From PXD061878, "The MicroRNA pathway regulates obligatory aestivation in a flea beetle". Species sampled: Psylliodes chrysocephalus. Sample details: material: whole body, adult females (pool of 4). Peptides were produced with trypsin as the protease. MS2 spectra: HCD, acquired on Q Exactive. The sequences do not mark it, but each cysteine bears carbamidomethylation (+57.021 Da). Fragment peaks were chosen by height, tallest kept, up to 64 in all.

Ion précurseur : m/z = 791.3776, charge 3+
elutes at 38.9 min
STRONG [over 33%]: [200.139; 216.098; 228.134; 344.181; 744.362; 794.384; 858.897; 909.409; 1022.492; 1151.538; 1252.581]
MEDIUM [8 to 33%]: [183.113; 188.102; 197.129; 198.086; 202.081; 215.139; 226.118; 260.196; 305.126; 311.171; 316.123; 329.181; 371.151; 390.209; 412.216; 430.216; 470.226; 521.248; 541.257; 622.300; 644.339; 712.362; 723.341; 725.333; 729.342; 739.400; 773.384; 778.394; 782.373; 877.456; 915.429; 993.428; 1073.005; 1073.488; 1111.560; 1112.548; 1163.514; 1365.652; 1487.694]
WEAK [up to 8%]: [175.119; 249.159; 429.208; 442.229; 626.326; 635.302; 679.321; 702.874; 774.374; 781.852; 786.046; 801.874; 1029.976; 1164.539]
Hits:
* NLSNNINDPQVGIHM[Oxidation]SCMAIK, 55%
* NLSNNINDPQVGIHMSCM[Oxidation]AIK, 40%
From protein: Uncharacterized protein (PSYICH_LOCUS75, A0A9P0G6J4)
Peak assignments, assuming the first: 260.196 y2, 622.300 y5, 993.428 y8, 1487.694 y13, 744.362 y13^2+, 801.874 y14^2+, 858.897 y15^2+, 915.429 y16^2+, 1073.005 y19^2+, 228.134 b2, 429.208 b4, 712.362 y13-CH4SO^2+, 200.139 a2, 316.123 SNN internal